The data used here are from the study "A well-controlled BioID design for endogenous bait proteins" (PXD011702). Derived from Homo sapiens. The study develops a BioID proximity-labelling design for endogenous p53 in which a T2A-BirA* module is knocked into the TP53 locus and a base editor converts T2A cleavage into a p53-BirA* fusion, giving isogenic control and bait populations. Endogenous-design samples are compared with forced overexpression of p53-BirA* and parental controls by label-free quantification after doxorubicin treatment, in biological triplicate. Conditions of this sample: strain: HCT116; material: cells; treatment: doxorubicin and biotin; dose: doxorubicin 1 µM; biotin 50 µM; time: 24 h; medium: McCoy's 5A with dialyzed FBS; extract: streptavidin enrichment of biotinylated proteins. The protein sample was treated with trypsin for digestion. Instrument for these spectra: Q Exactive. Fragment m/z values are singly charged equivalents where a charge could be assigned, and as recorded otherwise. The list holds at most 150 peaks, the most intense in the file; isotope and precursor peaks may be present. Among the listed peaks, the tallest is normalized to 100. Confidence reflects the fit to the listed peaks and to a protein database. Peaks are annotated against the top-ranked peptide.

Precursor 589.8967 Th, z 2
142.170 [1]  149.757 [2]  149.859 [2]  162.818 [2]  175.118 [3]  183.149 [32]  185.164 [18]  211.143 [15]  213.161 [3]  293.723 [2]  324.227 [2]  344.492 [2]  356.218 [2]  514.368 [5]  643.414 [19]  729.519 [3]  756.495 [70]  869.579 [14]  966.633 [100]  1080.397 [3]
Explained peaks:
y1 +R: 175.118
y4 +ILL: 514.368
y5 +E: 643.414
y6 +L: 756.495
y7 +I: 869.579
y8 +P: 966.633
b2 +VI: 213.161
a2: 185.164
int. IP-CO: 183.149
int. IP: 211.143
int. IPI: 324.227
int. ILE: 356.218
Candidate: VIPILEILLR (99%)
Theoretical neutral mass: 1177.7798 Da | Precursor error: -0.8 ppm | Intensity explained: 95% | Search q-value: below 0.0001 | Protein match: ATP-dependent RNA helicase DDX55 (DDX55, Q8NHQ9) | Protein's organism: Homo sapiens | Order not fixed by the main ion series: V1-I2